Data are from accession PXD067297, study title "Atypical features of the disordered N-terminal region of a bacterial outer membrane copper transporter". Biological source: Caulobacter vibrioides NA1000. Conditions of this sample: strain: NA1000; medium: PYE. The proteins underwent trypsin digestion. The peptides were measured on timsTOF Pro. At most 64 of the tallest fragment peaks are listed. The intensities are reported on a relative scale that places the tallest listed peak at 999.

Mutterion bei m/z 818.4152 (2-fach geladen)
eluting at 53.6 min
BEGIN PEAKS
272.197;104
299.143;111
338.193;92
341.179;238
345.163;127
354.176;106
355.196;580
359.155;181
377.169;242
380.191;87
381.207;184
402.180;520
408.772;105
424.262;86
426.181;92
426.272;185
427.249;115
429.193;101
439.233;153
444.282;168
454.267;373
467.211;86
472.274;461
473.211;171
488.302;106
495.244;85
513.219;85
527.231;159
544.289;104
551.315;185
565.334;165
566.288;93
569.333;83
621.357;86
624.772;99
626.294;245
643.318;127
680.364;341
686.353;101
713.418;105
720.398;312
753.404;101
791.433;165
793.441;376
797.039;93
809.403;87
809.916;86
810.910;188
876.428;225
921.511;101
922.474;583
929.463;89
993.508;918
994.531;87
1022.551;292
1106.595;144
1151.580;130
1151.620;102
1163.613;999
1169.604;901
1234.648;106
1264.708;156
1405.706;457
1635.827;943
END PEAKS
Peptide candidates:
  MVNGAGLAMATMDIIK | firm
Modified residues: none; Chemical formula: C69H122N18O21S3; Precursor error: -2.2 ppm; Explained intensity: 43%; Cleavages seen: 10 of 15; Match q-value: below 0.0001; Protein match: Succinate--CoA ligase [ADP-forming] subunit beta (sucC, B8GYZ1); Residues: 272-287; Cleavage: one end was not made by the enzyme; Order not shown by the fragments: M1-V2, T11-M12, D13-K16
Marked peaks: [(345.163, "b3"), (402.180, "b4"), (473.211, "b5"), (488.302, "y4"), (513.219, "b6-NH3"), (626.294, "b7-NH3"), (643.318, "b7"), (720.398, "y6"), (791.433, "y7"), (809.403, "p-H2O^2"), (809.916, "p-NH3^2"), (922.474, "y8"), (993.508, "y9"), (1106.595, "y10"), (1163.613, "y11"), (1234.648, "y12"), (1405.706, "y14"), (1635.827, "p")]